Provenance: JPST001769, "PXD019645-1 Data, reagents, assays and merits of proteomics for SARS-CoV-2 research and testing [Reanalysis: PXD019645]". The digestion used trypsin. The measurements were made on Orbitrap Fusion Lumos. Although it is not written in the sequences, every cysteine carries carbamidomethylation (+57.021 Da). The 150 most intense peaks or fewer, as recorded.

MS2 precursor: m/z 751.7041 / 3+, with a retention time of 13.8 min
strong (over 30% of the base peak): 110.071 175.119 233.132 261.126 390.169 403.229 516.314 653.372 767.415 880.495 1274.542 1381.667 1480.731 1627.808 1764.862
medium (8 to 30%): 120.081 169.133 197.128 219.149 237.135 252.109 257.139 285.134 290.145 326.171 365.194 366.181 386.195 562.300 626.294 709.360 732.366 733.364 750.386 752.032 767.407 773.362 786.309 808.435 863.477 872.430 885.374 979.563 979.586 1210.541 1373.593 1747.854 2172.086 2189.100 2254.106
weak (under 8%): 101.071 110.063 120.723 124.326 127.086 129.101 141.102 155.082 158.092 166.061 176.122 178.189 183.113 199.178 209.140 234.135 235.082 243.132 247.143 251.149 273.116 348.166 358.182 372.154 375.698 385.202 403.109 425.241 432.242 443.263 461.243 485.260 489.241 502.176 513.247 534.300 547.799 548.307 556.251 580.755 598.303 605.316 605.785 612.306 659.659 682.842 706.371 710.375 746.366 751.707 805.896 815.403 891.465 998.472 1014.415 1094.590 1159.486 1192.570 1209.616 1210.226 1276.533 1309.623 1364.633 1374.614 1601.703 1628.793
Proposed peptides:
1. M[+15.9949]LEVHFVGDDDVLNHILDR (confidence 99%)
Modifications: oxidation on M1; Calculated monoisotopic mass: 2252.0896 Da; Explained intensity: 77%; Cleavages seen: 16 of 18; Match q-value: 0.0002; Measured neutral mass: 2252.090 Da; Stretches of unproven order: M1-L2, G8-D9
Assignments: 110.071 H immonium, 120.081 F immonium, 158.092 y1-NH3+, 175.119 y1+, 176.122 y1+ iso1, 197.128 b2-CH4SO+, 209.140 int VH-CO, 219.149 int FV-CO, 233.132 a2+, 234.135 a2+ iso1, 237.135 int VH, 243.132 int LE, 247.143 int FV, 251.149 int HI, 252.109 int NH, 257.139 int HF-CO, 261.126 b2+, 273.116 y2-NH3+, 285.134 int HF, 290.145 y2+, 326.171 b3-CH4SO+, 365.194 int LNH, 372.154 b3-H2O+, 375.698 y6-NH3++, 390.169 b3+, 403.109 int GDDD, 403.229 y3+, 425.241 b4-CH4SO+, 432.242 y7-NH3++, 461.243 a4+, 489.241 b4+, 513.247 int EVHF, 516.314 y4+, 547.799 y9++, 562.300 b5-CH4SO+, 598.303 a5+, 605.316 y10++, 626.294 b5+, 653.372 y5+, 709.360 b6-CH4SO+, 732.366 y13-NH3++, 751.707 parent+++, 767.415 y6+, 773.362 b6+, 805.896 y14-NH3++, 808.435 b7-CH4SO+, 863.477 y7-NH3+, 872.430 b7+, 880.495 y7+, 979.563 y8+, 1094.590 y9+, 1209.616 y10+, 1210.541 b11-CH4SO+, 1274.542 b11+, 1364.633 y12-NH3+, 1373.593 b12+, 1381.667 y12+, 1480.731 y13+, 1627.808 y14+, 1747.854 y15-NH3+, 1764.862 y15+